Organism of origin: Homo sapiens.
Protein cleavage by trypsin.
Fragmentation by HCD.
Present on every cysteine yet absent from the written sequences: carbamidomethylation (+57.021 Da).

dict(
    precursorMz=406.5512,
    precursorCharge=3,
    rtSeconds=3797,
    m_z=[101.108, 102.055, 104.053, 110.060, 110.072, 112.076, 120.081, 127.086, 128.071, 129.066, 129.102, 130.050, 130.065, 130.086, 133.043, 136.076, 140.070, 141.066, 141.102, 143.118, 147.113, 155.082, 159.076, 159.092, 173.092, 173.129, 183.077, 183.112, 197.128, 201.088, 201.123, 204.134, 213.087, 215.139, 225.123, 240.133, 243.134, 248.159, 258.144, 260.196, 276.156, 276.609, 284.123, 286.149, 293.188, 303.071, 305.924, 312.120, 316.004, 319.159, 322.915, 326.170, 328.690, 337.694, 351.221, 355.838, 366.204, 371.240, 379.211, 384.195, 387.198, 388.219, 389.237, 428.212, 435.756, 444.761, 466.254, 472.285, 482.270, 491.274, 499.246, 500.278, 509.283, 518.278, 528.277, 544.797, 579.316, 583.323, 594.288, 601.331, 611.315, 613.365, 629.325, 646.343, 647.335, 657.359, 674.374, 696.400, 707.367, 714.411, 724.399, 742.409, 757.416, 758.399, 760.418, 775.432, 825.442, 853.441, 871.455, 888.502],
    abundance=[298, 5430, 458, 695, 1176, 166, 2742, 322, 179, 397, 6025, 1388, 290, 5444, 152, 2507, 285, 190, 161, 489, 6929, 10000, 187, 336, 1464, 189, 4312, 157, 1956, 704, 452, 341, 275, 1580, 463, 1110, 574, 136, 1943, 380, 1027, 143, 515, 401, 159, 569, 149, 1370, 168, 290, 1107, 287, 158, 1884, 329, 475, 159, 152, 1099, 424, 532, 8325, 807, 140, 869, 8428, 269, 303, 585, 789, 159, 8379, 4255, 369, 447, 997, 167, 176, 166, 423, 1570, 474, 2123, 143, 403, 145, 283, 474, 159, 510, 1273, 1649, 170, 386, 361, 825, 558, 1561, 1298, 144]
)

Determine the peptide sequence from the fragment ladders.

The precursor, m/z 406.5512 with charge state 3+, has neutral mass 1216.632 Da.

y series (read from the C-terminus; start 19.018, water plus a proton):
y1 147.113: +128.095 = K
y2 276.156: +129.043 = E
y3 389.237: +113.081 = L/I
y4 518.278: +129.041 = E
y5 674.374: +156.096 = R
y6 775.432: +101.058 = T
y7 888.502: +113.070 = L/I
Spacing between the final y ion and MH+: 329.14 = a stretch of undetermined residues

Together the steps give (329.14 Da)LTRELEK, with each open stretch written as its mass. Each L may be isoleucine.

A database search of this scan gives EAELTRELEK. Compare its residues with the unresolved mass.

329.14: EAE, 329.122 by calculation
Total: 1216.630 Da calculated, 1216.632 Da from the precursor.

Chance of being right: 99%
Fragment matches:
ion	m/z
y1	147.113
y2	276.156
y3	389.237
y4	518.278
y5	674.374
y5++	337.694
y6	775.432
y6++	388.219
y7	888.502
y7++	444.761
y8++	509.283
y9++	544.797
b2	201.088
y1-H2O	129.102
y1-NH3	130.086
y2-H2O	258.144
y4-H2O	500.278
y5-NH3	657.359
y5-H2O++	328.690
y6-H2O	757.416
y6-NH3	758.399
y6-H2O++	379.211
y7-H2O++	435.756
b2-H2O	183.077
b3-H2O	312.120
a1	102.055
a2	173.092
int LT-H2O	197.128
int LT	215.139
int EL-H2O	225.123
int EL	243.134
int RE	286.149
int LTR	371.240
int TRE	387.198
int RELE	528.277
immonium K	101.108